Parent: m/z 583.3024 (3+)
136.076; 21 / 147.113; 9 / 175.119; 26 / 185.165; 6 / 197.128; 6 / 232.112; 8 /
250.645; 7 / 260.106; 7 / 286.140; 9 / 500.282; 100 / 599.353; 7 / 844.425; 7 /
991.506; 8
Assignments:
m/z 500.282: y4
m/z 175.119: y1
m/z 286.140: b3
m/z 991.506: y8
m/z 232.112: int. VC[Carbamidomethyl]-CO
m/z 260.106: int. VC[Carbamidomethyl]
m/z 250.645: y4²⁺
m/z 599.353: y5
m/z 197.128: int. VP
Assignment: GDLLVC[Carbamidomethyl]VFNMVPVER
Probability: 90%
Molecular formula: C77H126N20O22S2
Error: +3.2 ppm
Intensity explained: 81%
From protein: 1,4-alpha-glucan branching enzyme GlgB (glgB, Q8DT52)
Residues: 545-559
Order not shown by the fragments: G1-L3, L4-V7, F8-M10, P12-E14

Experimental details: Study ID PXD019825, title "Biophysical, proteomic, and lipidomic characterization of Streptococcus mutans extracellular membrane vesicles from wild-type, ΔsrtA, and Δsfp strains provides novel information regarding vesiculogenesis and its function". Sample: Streptococcus mutans serotype C. Experimental condition: material: cytoplasmic membrane; medium: Terleckyj defined medium; genotype: srtA deletion. Enzyme: trypsin. Measured on Q Exactive HF.